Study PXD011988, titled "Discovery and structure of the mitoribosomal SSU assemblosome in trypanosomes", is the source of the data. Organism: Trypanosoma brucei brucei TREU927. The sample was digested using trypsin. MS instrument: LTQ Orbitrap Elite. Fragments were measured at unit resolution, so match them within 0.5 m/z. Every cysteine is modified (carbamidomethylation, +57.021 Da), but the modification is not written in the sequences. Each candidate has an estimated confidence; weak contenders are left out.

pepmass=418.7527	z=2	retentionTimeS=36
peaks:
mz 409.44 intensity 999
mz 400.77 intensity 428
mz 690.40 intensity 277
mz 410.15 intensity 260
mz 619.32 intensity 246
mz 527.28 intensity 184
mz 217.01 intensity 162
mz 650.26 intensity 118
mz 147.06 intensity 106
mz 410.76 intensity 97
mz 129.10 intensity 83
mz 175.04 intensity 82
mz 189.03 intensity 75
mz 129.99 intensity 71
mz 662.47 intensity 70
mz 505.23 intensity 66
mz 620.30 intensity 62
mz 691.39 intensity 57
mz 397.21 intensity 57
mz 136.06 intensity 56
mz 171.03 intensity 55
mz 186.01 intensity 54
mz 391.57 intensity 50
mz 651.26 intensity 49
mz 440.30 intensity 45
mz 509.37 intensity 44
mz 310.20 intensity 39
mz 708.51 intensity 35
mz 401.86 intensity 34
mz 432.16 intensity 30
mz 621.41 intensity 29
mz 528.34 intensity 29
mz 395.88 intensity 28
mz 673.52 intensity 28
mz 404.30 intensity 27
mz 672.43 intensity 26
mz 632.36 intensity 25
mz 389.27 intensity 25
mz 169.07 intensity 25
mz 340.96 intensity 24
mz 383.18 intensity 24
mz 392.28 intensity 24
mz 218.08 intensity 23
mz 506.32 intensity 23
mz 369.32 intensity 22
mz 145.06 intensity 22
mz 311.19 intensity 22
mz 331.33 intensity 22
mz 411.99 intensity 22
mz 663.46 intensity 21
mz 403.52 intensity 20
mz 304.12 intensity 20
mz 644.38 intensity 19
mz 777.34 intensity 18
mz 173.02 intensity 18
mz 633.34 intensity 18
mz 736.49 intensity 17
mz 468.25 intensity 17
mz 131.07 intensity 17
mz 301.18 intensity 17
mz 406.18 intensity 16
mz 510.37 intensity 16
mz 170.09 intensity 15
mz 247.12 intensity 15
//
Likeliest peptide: RVLASYK
Probability correct: 98%
Alternative assignments: none
Mods: none
Elemental formula: C38H65N11O10
Mass error: -0.9 ppm
Share of listed intensity explained: 43%
Bond coverage: 4 of 6
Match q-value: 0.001
Protein match: GTP-binding protein, putative (Tb09.211.0810, Q38E75)
Taxon: Trypanosoma brucei
Neutral mass: 835.491 Da
What each peak is: 129.10 [a(1) or y(1)-H2O], 136.06 [imm. Y], 147.06 [y(1)], 310.20 [y(2)], 369.32 [b(3)], 397.21 [y(3)], 409.44 [precursor-H2O 2+], 440.30 [b(4)], 509.37 [b(5)-H2O], 527.28 [b(5)], 528.34 [b(5) iso1], 672.43 [b(6)-H2O], 690.40 [b(6)], 691.39 [b(6) iso1]